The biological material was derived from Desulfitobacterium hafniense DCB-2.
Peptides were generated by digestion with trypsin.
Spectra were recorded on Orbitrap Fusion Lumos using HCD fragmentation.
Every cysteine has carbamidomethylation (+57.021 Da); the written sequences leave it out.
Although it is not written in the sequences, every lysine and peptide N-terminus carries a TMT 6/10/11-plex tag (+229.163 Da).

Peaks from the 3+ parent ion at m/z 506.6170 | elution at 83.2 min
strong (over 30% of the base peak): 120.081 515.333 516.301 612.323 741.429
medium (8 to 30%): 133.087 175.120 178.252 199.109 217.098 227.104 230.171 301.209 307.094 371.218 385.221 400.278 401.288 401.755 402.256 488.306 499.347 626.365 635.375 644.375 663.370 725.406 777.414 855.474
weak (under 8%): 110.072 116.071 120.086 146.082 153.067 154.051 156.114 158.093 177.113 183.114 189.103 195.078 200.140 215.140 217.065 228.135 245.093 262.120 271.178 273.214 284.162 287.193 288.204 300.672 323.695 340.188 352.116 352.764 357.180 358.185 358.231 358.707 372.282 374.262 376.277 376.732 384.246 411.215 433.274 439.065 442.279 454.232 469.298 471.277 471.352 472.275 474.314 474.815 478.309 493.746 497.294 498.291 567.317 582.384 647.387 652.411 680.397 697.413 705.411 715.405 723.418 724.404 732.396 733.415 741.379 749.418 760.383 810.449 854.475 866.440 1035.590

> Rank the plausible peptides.
ATNFNPEINIR
Conf.: secure

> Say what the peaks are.
120.08 -> imm. F; 158.09 -> y_1-NH3; 175.12 -> y_1; 199.11 -> internal PE-CO; 200.14 -> internal IN-CO; 227.10 -> internal PE; 228.14 -> internal IN; 230.17 -> whole tag; 262.12 -> internal NF; 271.18 -> y_2-NH3; 273.21 -> a_1; 288.20 -> y_2; 301.21 -> b_1; 340.19 -> internal PEI; 357.18 -> internal EIN; 371.22 -> y_6++; 374.26 -> a_2; 384.25 -> b_2-H2O; 385.22 -> y_3-NH3; 402.26 -> b_2; 454.23 -> internal NPEI; 488.31 -> a_3; 498.29 -> b_3-H2O; 515.33 -> y_4; 516.30 -> b_3; 567.32 -> internal PEINI; 626.37 -> y_5-H2O; 635.38 -> a_4; 644.38 -> y_5; 663.37 -> b_4; 723.42 -> y_6-H2O; 724.40 -> y_6-NH3; 741.43 -> y_6; 749.42 -> a_5; 760.38 -> b_5-NH3; 777.41 -> b_5; 855.47 -> y_7

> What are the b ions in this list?
b1, b2, b3, b4 and b5.

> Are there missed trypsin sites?
Missed sites: 0.

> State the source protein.
Saccharopine dehydrogenase (Dhaf_1555, B8FP80), residues 179 to 189.